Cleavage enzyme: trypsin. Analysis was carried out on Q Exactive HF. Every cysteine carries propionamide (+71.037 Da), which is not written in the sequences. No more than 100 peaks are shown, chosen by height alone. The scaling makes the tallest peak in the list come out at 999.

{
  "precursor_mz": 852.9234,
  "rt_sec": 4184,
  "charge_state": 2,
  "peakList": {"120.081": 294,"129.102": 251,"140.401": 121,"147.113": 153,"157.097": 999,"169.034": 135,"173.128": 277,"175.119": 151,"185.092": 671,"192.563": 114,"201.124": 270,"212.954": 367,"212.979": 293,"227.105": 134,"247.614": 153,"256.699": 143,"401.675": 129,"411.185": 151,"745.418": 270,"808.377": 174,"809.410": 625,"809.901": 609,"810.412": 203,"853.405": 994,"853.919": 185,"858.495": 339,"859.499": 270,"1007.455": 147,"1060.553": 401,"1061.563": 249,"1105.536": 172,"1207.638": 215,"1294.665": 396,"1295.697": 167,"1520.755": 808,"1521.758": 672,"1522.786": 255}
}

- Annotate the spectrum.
  - a2, 157.097
- y14, 1520.755
- y14 isotope, 1521.758
- b2, 185.092
- y15++, 809.410
- y10, 1060.553
- y12, 1294.665
- y8, 858.495
- imm(F), 120.081
- internal SL-CO, 173.128
- internal SL, 201.124
- y7, 745.418
- y8 isotope, 859.499
- y10 isotope, 1061.563
- y11, 1207.638
- b4, 411.185
- y1, 175.119

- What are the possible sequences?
  SPPESFSDLGAIESLR (prob. 99%)

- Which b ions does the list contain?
  b2 and b4.

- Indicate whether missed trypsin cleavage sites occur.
  No missed cleavages.

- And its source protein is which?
  VPS50 subunit of EARP/GARPII complex (VPS50, F1ML08), residues 15 to 30 (shared; other genes: 1).

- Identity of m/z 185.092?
  m/z 185.092 represents b2, namely the first 2 residues (SP), charge 1+.